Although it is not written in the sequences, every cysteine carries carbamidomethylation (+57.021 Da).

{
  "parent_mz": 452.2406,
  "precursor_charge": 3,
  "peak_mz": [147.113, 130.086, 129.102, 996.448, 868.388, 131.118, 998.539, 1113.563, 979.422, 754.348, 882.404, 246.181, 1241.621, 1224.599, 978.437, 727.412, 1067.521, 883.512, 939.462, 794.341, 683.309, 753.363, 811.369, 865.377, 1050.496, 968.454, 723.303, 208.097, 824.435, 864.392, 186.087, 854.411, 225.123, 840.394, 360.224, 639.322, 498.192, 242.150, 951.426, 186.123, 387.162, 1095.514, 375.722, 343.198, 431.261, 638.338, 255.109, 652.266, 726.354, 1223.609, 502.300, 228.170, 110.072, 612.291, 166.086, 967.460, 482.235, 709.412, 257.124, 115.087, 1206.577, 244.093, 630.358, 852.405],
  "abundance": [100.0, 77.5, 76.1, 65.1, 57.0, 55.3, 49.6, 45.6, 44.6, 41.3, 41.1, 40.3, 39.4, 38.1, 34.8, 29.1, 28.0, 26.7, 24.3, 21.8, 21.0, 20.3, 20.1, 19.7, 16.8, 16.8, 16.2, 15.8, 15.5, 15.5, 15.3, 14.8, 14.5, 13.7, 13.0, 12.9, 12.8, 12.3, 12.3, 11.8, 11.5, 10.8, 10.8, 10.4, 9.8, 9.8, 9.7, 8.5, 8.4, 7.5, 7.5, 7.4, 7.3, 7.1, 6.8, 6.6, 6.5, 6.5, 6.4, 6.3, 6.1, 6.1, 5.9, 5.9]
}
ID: IQDDRPGAAANVK, probability 0.99
Mass error: -0.1 ppm; Explained intensity: 44%; Backbone bonds with an ion: 11 of 12; Neutral mass: 1353.700 Da; Order not shown by the fragments: G7-A8
Peak labels: y1 (147.113); y1-NH3 (130.086); y1-H2O (129.102); y10 (998.539); y11 (1113.563); y2 (246.181); y12 (1241.621); y12-NH3 (1224.599); y8 (727.412); y9 (883.512); b2-NH3 (225.123); y3 (360.224); b2 (242.150); DDR internal (387.162); y3-NH3 (343.198); y4 (431.261); y12-H2O (1223.609); y5 (502.300); y2-H2O (228.170); PGAAAN internal (482.235); AAN internal (257.124); y7 (630.358)

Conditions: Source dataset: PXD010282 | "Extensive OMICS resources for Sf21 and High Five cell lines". Organisms in this study: Spodoptera frugiperda and Trichoplusia ni. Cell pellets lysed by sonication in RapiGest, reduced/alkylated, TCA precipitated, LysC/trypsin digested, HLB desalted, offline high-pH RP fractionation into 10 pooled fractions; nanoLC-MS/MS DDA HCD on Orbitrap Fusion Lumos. Conditions of this sample: strain: Sf21; material: cells; extract: tryptic peptides, high pH reversed-phase prefractionated; method: MaxQuant Andromeda peak list, HCD FTMS. Proteolysis was carried out with trypsin. The software merged each recognised isotope cluster into one peak at charge 1.